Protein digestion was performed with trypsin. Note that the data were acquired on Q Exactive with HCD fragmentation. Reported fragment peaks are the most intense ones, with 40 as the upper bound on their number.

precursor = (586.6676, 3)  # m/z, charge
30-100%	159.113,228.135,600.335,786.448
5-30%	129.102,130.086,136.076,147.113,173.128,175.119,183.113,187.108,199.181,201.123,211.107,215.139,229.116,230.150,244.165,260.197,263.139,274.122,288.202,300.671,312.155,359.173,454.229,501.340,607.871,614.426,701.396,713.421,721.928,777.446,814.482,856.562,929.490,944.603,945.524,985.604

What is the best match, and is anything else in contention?
SVEDITKEEILLQLK
Conf.: 99%

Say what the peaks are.
  129.102 y1-H2O
  130.086 y1-NH3
  147.113 y1
  159.113 a2
  187.108 b2
  201.123 int. VE-CO
  211.107 int. VE-H2O
  215.139 int. IT
  229.116 int. VE
  230.150 int. TK
  260.197 y2
  501.340 y4
  607.871 y10^2
  614.426 y5
  713.421 y12-NH3^2
  721.928 y12^2
  777.446 y13-H2O^2
  786.448 y13^2
Probable co-eluting peptide: INMIANLLDR, charge 2, m/z 586.83; its peaks: y1 175.119, b2 228.135, b3 359.173, y6 701.396, y7 814.482, y8 945.524